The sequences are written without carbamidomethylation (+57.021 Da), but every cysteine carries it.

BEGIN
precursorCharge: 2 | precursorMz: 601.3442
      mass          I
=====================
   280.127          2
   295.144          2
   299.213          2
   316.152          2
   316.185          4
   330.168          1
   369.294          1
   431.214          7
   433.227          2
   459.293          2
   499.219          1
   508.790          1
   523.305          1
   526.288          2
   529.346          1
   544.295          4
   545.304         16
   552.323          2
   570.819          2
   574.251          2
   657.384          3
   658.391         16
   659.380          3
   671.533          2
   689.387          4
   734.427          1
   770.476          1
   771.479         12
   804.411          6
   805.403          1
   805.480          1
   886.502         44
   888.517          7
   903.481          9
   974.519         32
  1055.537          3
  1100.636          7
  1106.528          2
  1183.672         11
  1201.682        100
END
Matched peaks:
545.304	y4
658.391	y5 +I
771.479	y6 +L
886.502	y7 +D
1100.636	y8 +K[hydroxyisobutyryl]
316.185	b2 +TK[hydroxyisobutyryl]
431.214	b3 +D
544.295	b4 +L
657.384	b5 +I
770.476	b6 +I
526.288	b4-H2O
1201.682	precursor
Match: TK[hydroxyisobutyryl]DLIIEQR - 90%
Mods: hydroxyisobutyrylation on K2; Calculated monoisotopic mass: 1200.6714 Da; Share of listed intensity explained: 67%; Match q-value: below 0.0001; Protein: Vigilin (Hdlbp, Q8VDJ3); Residues: 509-517; Species: Mus musculus; Order taken from the database: E7-R9

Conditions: Material from Mus musculus was analysed. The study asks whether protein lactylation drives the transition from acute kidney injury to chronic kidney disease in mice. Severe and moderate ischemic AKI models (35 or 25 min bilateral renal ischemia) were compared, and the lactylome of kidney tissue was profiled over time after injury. Conditions of this sample: material: kidney. The enzyme used for digestion was trypsin. Mass spectrometer: timsTOF Pro. These are deconvoluted peaks, so an ion of higher charge, the precursor included, can appear at its 1+ m/z.